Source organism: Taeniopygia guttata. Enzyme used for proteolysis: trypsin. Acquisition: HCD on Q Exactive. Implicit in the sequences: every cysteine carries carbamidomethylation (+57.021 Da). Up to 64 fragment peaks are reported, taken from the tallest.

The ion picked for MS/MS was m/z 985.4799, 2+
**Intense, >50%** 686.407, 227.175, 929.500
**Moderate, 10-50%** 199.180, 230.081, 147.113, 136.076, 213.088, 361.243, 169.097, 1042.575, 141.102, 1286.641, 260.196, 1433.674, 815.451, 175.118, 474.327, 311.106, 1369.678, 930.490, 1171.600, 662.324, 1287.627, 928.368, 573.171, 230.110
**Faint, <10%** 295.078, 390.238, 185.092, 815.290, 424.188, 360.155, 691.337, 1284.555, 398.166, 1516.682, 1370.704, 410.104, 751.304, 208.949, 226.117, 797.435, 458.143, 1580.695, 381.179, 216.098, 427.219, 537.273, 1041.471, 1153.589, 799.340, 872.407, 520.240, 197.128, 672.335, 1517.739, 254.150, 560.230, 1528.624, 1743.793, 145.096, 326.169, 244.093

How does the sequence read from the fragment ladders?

The precursor at m/z 985.4799 with charge 2+ has a neutral mass of 1968.945 Da.

Reading from the C-terminal end, the y series starts at water plus a proton (19.018):
y1 147.113: +128.095 = K
y2 260.196: +113.083 = L/I
y3 361.243: +101.047 = T
y4 474.327: +113.084 = L/I
y6 686.407: +212.080 = a gap (could be D + P, in either order)
y7 815.451: +129.044 = E
y8 929.500: +114.049 = N
y9 1042.575: +113.075 = L/I
y10 1171.600: +129.025 = E
y11 1286.641: +115.041 = D
y12 1433.674: +147.033 = M(+15.99)
y13 1580.695: +147.021 = M(+15.99)
From the last y ion to the intact peptide (MH+): 389.26 = a stretch of undetermined residues

Start at 1.007 (a proton) and follow the b series from the N-terminus:
b2 227.175: +226.168 = tentatively L/I + L/I
b3 390.238: +163.063 = Y
b4 537.273: +147.035 = M(+15.99)
b6 799.340: +262.067 = a gap (could be D + M(+15.99), or M + M, in either order)
b7 928.368: +129.028 = E
b8 1041.471: +113.103 = L/I
b10 1284.555: +243.084 = a gap (could be D + Q, or E + N, or G + W, in either order)

Combined: {226.168}YM(+15.99)M(+15.99)DELNE{212.080}LTLK. These steps give only the mass of each gap. Each L may be isoleucine.

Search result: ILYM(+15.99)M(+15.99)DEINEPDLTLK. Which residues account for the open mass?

Gap 226.168 -> IL (226.168)
Gap 212.080 -> PD (212.080)
Its calculated mass is 1968.942 Da, and the precursor gives 1968.945.

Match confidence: 0.99
Peak identities: y1 (147.11), y2 (260.20), y3 (361.24), y4 (474.33), y6 (686.41), y7 (815.45), y8 (929.50), y9 (1042.58), y10 (1171.60), y11 (1286.64), y12 (1433.67), y13 (1580.70), y14 (1743.79), y14++ (872.41), b2 (227.18), b3 (390.24), b4 (537.27), b6 (799.34), b7 (928.37), b8 (1041.47), b10 (1284.56), y7-H2O (797.44), y10-H2O (1153.59), y12-CH4SO (1369.68), a2 (199.18), PD-CO internal (185.09), PD internal (213.09), NE-CO internal (216.10), NE internal (244.09), M(+15.99)M(+15.99) internal (295.08), YM(+15.99) internal (311.11), PDL internal (326.17), M(+15.99)M(+15.99)D internal (410.10), LYM(+15.99) internal (424.19), PDLT internal (427.22), YM(+15.99)M(+15.99) internal (458.14), YM(+15.99)M(+15.99)D internal (573.17), imm(Y) (136.08)